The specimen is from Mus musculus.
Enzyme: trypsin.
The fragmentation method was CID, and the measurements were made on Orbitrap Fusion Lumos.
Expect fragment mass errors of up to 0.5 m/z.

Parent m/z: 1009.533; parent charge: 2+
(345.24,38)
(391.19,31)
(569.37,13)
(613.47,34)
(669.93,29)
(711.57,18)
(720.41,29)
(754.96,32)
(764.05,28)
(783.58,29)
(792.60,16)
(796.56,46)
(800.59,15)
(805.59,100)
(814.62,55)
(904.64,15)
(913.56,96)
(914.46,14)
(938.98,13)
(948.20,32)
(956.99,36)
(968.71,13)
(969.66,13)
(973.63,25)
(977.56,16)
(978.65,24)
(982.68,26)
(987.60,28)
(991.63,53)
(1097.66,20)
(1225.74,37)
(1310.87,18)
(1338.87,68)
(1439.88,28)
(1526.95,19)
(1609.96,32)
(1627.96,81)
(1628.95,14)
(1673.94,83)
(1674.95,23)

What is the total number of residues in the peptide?
17 residues in total.

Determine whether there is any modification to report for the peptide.
Yes (a TMT 6/10/11-plex tag on the N-terminus).

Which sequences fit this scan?
[TMT6plex]-DIRPSDIAQITSTPTSS 99%

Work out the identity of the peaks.
b1 at 345.24; y4 at 391.19; b9^2+ at 613.47; b10^2+ at 669.93; b4 at 711.57; b11^2+ at 720.41; b12^2+ at 764.05; b13^2+ at 814.62; b6 at 913.56; b6 13C at 914.46; b16^2+ at 956.99; b8 at 1097.66; b9 at 1225.74; a10 at 1310.87; b10 at 1338.87; b11 at 1439.88; b12 at 1526.95; b13-H2O at 1609.96; b13 at 1627.96; b13 13C at 1628.95; y16 at 1673.94; y16 13C at 1674.95

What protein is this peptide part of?
Titin (Ttn, A2ASS6), residues 22208 to 22224.

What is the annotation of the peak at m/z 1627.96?
At m/z 1627.96: b13, corresponding to the first 13 residues (DIRPSDIAQITST), charge 1+.

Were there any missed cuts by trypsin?
It has none.

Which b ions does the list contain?
b1, b4, b6, b8, b9, b10, b11, b12, b13 and b16.